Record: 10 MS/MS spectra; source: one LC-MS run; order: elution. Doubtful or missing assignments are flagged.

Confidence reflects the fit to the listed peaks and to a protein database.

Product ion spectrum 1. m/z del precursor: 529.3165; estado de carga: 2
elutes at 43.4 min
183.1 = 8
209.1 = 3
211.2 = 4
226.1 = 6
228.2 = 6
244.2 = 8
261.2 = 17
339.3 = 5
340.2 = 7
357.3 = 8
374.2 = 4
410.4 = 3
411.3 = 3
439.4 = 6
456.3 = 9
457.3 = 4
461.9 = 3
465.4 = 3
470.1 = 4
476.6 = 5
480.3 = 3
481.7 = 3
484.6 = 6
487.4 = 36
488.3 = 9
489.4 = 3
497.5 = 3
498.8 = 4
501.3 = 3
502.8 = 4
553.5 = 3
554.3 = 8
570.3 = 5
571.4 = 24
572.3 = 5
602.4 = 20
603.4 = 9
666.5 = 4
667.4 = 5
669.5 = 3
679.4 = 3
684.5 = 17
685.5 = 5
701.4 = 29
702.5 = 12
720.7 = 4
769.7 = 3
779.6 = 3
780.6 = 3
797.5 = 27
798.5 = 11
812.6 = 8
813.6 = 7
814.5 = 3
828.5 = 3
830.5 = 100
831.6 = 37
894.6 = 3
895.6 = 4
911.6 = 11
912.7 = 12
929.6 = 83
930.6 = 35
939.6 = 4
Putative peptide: KVEVDLINK - 0.99
Formula: C47H84N12O15 | Backbone bonds with an ion: 8 of 8
Ion assignments:
- 211.2: b2-17
- 228.2: b2
- 261.2: y2
- 339.3: b3-18
- 340.2: b3-17
- 374.2: y3
- 456.3: b4
- 457.3: b4 M+1
- 487.4: y4
- 488.3: y4 M+1
- 554.3: b5-17
- 571.4: b5
- 572.3: b5 M+1
- 602.4: y5
- 603.4: y5 M+1
- 666.5: b6-18
- 667.4: b6-17
- 684.5: b6
- 685.5: b6 M+1
- 701.4: y6
- 702.5: y6 M+1
- 779.6: b7-18
- 797.5: b7
- 798.5: b7 M+1
- 812.6: y7-18
- 830.5: y7
- 831.6: y7 M+1
- 894.6: b8-17
- 911.6: b8
- 929.6: y8
- 930.6: y8 M+1

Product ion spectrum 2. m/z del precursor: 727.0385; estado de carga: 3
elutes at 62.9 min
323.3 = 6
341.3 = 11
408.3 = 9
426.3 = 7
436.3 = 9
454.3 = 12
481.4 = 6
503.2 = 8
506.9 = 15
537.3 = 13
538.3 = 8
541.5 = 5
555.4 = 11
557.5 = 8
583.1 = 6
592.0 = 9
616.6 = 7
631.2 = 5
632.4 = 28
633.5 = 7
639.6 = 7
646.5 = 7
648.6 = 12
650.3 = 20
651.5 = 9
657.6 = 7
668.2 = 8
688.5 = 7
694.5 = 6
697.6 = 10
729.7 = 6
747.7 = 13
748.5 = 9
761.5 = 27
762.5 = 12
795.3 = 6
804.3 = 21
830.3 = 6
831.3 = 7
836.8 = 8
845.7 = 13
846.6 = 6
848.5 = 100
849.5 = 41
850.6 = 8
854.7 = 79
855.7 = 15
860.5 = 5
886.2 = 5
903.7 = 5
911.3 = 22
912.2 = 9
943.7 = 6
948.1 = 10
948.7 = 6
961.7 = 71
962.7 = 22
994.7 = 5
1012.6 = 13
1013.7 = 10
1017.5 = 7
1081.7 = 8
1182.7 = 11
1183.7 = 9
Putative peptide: EQTITIKN[+0.9840]TSTLSEEEINK - 0.85
Formula: C91H155N23O38 | Backbone bonds with an ion: 10 of 18
Ion assignments:
- 341.3: b3-18
- 454.3: b4-18
- 481.4: y8^2
- 503.2: y4
- 506.9: b9-18^2
- 555.4: b5-18
- 632.4: y5
- 633.5: y5 M+1
- 747.7: y13^2
- 761.5: y6
- 762.5: y6 M+1
- 804.3: y14^2
- 845.7: y15-18^2
- 848.5: y7
- 849.5: y7 M+1
- 854.7: y15^2
- 903.7: b16^2
- 911.3: y16^2
- 943.7: y8-18
- 961.7: y17^2 or y8
- 1012.6: b9-18
- 1013.7: b9-18 M+1

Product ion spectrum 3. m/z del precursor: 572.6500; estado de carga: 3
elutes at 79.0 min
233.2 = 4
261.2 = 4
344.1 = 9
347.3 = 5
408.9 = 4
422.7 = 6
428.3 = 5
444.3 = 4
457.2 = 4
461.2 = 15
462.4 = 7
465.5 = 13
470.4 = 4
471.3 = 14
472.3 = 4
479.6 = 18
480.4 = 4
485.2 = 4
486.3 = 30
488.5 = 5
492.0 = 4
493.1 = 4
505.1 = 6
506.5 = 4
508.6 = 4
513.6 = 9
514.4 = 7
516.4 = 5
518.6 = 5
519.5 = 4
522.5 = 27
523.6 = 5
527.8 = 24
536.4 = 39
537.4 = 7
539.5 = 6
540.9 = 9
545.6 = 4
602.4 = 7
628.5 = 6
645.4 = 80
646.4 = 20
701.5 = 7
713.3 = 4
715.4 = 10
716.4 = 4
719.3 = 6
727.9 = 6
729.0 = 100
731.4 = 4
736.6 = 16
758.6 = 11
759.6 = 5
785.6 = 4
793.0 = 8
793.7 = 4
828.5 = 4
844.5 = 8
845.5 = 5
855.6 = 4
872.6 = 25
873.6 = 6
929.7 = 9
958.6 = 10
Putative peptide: MLKN[+0.9840]NIENLAINSLK - 0.65 or MLKNN[+0.9840]IENLAINSLK - 0.35
Localization is not certain.
Ion assignments, assuming the first:
- 347.3: y3
- 444.3: y4-17
- 461.2: y4
- 536.4: b9^2
- 602.4: b5
- 645.4: y6
- 646.4: y6 M+1
- 715.4: b6
- 716.4: b6 M+1
- 729.0: b13^2
- 736.6: y13^2
- 758.6: y7
- 759.6: y7 M+1
- 785.6: b14^2
- 793.0: y14^2
- 844.5: b7
- 845.5: b7 M+1
- 872.6: y8
- 873.6: y8 M+1
- 958.6: b8

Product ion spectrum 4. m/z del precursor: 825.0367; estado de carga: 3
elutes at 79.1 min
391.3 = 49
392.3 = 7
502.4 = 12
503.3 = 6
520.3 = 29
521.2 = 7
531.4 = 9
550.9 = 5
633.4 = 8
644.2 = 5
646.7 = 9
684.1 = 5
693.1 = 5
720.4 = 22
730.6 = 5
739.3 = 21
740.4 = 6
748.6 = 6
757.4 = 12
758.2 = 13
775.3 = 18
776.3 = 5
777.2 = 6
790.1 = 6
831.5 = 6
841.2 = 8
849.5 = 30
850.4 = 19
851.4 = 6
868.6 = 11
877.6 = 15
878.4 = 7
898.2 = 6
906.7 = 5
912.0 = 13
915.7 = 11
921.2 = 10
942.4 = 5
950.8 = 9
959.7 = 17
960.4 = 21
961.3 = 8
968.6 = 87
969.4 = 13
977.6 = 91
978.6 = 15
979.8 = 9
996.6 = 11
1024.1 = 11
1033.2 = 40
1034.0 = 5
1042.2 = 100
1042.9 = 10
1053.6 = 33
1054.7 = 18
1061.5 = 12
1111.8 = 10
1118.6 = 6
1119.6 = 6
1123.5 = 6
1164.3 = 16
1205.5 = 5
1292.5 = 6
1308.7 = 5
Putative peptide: TNN[+0.9840]GQQMGQTGSSQGFESLEPFK - 0.70 or TN[+0.9840]NGQQMGQTGSSQGFESLEPFK - 0.15
Localization is not certain.
Ion assignments, assuming the first:
- 391.3: y3
- 392.3: y3 M+1
- 502.4: y4-18
- 520.3: y4
- 521.2: y4 M+1
- 531.4: b10^2
- 550.9: b11-18^2
- 633.4: y5
- 644.2: b6
- 646.7: b13^2
- 720.4: y6
- 739.3: b15^2
- 748.6: y14-18^2
- 757.4: y14^2 or b7-18
- 775.3: b7
- 776.3: b7 M+1
- 831.5: y7-18
- 841.2: y16-18^2
- 849.5: y7
- 850.4: y7 M+1
- 868.6: b17-18^2
- 877.6: b17^2
- 912.0: b18-18^2
- 915.7: y17^2
- 921.2: b18^2
- 942.4: b9-18
- 960.4: b9
- 961.3: b9 M+1
- 968.6: b19-18^2
- 977.6: b19^2
- 996.6: y8
- 1033.2: b20-18^2
- 1042.2: b20^2
- 1053.6: y9
- 1054.7: y9 M+1
- 1061.5: b10
- 1118.6: b11
- 1164.3: b22^2
- 1205.5: b12
- 1292.5: b13

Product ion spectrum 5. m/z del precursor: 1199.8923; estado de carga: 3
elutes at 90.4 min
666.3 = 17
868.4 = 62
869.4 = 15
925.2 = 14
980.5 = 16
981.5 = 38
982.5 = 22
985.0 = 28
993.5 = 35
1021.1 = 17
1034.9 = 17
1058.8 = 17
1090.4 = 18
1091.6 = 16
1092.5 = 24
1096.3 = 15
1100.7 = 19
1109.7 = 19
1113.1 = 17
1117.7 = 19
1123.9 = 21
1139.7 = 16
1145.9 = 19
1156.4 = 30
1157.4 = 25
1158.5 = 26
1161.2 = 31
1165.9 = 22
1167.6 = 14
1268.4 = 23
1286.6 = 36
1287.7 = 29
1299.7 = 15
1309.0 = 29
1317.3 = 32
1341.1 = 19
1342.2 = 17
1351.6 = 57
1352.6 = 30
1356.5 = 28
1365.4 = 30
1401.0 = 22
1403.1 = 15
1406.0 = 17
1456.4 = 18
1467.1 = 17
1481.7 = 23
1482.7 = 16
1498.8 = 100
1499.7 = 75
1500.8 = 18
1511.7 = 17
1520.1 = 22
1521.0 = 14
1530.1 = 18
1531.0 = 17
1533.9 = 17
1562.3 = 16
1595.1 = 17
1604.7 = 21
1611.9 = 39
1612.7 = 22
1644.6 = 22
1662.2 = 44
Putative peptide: SDENLEVEKLENQDDNLIFNQQISDQFDEK selected as M+1 - 0.75 or SDENLEVEKLENQDDNLIFN[+0.9840]QQISDQFDEK - 0.05
Ion assignments, assuming the first:
- 666.3: y5
- 868.4: y7
- 869.4: y7 M+1
- 981.5: y8
- 982.5: y8 M+1
- 993.5: b17^2
- 1034.9: y17^2
- 1092.5: y9-17
- 1109.7: y9
- 1123.9: b19^2
- 1156.4: y19^2
- 1286.6: b11
- 1287.7: b11 M+1
- 1299.7: b22-18^2
- 1309.0: b22^2
- 1341.1: y22^2
- 1351.6: y11
- 1352.6: y11 M+1
- 1365.4: b23^2
- 1406.0: y23^2
- 1481.7: y12-17
- 1482.7: y12-17 M+1
- 1498.8: y12
- 1499.7: y12 M+1
- 1511.7: b13-17
- 1520.1: y25^2
- 1611.9: y13
- 1612.7: y13 M+1

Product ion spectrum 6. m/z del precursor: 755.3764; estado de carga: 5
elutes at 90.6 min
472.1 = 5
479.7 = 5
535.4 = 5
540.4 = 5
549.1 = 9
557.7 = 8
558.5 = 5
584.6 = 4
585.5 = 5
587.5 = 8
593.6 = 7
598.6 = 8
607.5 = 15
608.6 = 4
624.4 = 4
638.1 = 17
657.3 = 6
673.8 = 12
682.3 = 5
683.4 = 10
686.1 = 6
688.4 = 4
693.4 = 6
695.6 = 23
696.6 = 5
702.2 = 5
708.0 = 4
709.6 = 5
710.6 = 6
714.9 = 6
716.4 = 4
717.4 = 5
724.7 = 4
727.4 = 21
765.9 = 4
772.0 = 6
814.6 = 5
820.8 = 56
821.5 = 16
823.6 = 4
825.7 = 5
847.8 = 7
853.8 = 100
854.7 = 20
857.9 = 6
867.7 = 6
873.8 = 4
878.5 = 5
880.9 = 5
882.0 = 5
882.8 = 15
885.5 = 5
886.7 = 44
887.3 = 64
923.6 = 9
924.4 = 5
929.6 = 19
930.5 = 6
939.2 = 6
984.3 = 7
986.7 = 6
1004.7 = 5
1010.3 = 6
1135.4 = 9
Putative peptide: GGITQHTGAYQVVFQGHIINFIDTPGHEAFTQMR selected as M+2 - 0.60 or GGITQHTGAYQVVFQGHIIN[+0.9840]FIDTPGHEAFTQMR selected as M+1 - 0.15
The extra dalton could be deamidation or an isotope peak.
Ion assignments, assuming the first:
- 535.4: y4
- 587.5: y10^2
- 607.5: b12^2
- 638.1: y11^2
- 682.3: y5
- 695.6: y12^2 or b7
- 820.8: y21^3
- 853.8: y22^3
- 886.7: y23^3
- 929.6: y24^3
- 1135.4: b21^2

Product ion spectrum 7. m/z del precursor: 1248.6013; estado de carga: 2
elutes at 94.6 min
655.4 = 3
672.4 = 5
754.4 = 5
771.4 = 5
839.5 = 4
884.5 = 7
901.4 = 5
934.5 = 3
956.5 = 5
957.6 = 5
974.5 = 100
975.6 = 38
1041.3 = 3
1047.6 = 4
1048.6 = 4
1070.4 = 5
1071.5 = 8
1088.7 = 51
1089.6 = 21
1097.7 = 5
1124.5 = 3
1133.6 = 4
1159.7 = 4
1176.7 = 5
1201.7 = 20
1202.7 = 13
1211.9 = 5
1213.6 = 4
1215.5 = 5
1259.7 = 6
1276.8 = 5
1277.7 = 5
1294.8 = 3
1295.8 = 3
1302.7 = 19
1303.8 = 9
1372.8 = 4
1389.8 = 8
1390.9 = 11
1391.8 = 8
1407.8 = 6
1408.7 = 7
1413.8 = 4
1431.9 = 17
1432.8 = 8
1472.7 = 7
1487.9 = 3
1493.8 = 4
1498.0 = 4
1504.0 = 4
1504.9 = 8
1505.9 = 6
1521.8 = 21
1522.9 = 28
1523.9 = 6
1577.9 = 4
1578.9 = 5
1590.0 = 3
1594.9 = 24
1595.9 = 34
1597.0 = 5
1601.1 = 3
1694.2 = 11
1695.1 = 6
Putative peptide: INNSEMLVYETLNPENNTMIR selected as M+1 - 0.90
Formula: C105H171N29O37S2 | Backbone bonds with an ion: 6 of 20
Ion assignments:
- 672.4: b6-17
- 884.5: b8-17
- 957.6: y8-17
- 974.5: y8
- 975.6: y8 M+1
- 1047.6: b9-17
- 1071.5: y9-17
- 1088.7: y9
- 1089.6: y9 M+1
- 1176.7: b10-17
- 1201.7: y10
- 1202.7: y10 M+1
- 1276.8: b11-18
- 1277.7: b11-17
- 1294.8: b11
- 1295.8: b11 M+1
- 1302.7: y11
- 1303.8: y11 M+1
- 1389.8: b12-18
- 1390.9: b12-17
- 1391.8: b12-17 M+1
- 1407.8: b12
- 1408.7: b12 M+1
- 1413.8: y12-18
- 1431.9: y12
- 1432.8: y12 M+1
- 1521.8: b13
- 1577.9: y13-17
- 1578.9: y13-17 M+1
- 1594.9: y13

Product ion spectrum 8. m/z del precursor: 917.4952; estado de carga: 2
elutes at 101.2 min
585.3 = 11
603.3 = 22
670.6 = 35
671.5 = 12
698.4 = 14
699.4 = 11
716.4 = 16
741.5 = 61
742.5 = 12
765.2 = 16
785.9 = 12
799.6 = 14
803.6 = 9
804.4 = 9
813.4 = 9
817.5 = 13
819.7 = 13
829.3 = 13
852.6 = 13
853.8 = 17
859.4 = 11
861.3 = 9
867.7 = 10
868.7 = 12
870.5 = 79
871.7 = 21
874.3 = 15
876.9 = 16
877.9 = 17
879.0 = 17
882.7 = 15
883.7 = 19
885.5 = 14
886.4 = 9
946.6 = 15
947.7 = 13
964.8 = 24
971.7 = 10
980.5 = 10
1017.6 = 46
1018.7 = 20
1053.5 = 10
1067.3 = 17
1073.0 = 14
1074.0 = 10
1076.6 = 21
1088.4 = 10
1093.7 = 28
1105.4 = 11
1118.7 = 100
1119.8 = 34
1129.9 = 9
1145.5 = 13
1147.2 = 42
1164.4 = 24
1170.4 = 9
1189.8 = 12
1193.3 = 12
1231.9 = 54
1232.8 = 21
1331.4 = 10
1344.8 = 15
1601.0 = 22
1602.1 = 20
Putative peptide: N[+0.9840]TSGEIITFEAPILLSK - 0.95
Formula: C83H136N18O28 | Backbone bonds with an ion: 8 of 16
Ion assignments:
- 585.3: b6-18
- 603.3: b6
- 670.6: y6
- 671.5: y6 M+1
- 698.4: b7-18
- 716.4: b7
- 741.5: y7
- 742.5: y7 M+1
- 817.5: b8
- 870.5: y8
- 871.7: y8 M+1
- 946.6: b9-18
- 1017.6: y9
- 1018.7: y9 M+1
- 1076.6: b10-17
- 1093.7: b10
- 1118.7: y10
- 1119.8: y10 M+1
- 1231.9: y11
- 1232.8: y11 M+1
- 1344.8: y12
- 1601.0: b15
- 1602.1: b15 M+1

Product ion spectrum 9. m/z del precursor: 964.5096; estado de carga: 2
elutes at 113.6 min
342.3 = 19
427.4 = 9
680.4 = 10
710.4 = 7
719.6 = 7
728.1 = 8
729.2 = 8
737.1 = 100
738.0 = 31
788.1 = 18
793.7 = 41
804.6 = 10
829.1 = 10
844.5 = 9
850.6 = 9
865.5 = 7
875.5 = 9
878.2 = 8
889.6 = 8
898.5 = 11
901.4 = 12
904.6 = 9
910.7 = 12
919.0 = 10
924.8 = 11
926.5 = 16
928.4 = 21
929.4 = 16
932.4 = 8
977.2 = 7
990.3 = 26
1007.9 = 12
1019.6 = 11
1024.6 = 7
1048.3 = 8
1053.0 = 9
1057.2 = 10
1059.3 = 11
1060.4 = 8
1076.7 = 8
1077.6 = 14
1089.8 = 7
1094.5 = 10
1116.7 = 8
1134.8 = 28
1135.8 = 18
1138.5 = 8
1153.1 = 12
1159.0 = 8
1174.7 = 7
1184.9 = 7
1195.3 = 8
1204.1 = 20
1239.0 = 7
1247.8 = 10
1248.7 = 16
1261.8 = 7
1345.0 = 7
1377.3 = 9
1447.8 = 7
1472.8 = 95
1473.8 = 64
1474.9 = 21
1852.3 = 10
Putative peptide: VEIIPQLGSWMEIFHK selected as M+1 - 0.85
Formula: C91H139N21O23S | Backbone bonds with an ion: 6 of 15
Ion assignments:
- 342.3: b3
- 427.4: a4
- 680.4: b6
- 728.1: y12-18^2
- 737.1: y12^2
- 793.7: b7 or y13^2
- 804.6: y6
- 850.6: b8
- 1077.6: y8
- 1116.7: y9-18
- 1134.8: y9
- 1135.8: y9 M+1
- 1247.8: y10
- 1472.8: y12
- 1473.8: y12 M+1

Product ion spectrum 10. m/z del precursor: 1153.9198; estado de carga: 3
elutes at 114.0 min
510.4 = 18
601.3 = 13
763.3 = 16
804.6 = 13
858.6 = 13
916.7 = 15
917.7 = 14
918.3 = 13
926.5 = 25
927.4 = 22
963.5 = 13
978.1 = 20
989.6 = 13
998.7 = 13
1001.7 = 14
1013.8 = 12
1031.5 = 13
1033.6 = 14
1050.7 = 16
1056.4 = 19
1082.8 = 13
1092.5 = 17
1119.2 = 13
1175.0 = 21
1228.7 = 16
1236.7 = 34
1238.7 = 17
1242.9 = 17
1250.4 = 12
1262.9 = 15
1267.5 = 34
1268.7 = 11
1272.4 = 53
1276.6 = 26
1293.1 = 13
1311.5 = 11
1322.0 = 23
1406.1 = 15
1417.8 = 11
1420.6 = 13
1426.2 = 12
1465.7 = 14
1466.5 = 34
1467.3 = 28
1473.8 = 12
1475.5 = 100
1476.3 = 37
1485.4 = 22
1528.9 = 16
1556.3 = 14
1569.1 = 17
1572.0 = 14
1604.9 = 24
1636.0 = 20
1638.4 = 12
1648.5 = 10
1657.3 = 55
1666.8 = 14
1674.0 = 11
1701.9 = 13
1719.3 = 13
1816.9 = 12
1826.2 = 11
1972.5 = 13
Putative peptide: IAPDLPPIVAPEYTN[+0.9840]LSASEIIN[+0.9840]LYNSASQEK - 0.45 or IAPDLPPIVAPEYTNLSASEIIN[+0.9840]LYN[+0.9840]SASQEK - 0.15
Localization is not certain.
Ion assignments, assuming the first:
- 510.4: b5
- 763.3: y7
- 916.7: b9
- 926.5: y8
- 1033.6: y19-18^2
- 1236.7: y22^2
- 1267.5: y11
- 1272.4: y23^2
- 1322.0: y24^2
- 1475.5: y27^2
- 1485.4: b28^2
- 1528.9: b29^2
- 1638.4: y30^2
- 1648.5: b31-18^2
- 1657.3: b31^2
- 1674.0: y31^2

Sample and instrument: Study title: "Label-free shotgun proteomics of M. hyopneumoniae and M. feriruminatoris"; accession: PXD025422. The study covers Mesomycoplasma hyopneumoniae 232 and Mycoplasma feriruminatoris. Sample details: strain: 232; material: cells; medium: Hayflick medium without glucose with 0.5% sodium pyruvate; time: 48 h growth. Peptides were produced with trypsin as the protease. Peptides were fragmented with CID and the spectra were recorded on LTQ Orbitrap Velos. Low-resolution MS/MS; allow 0.5 m/z on fragment masses.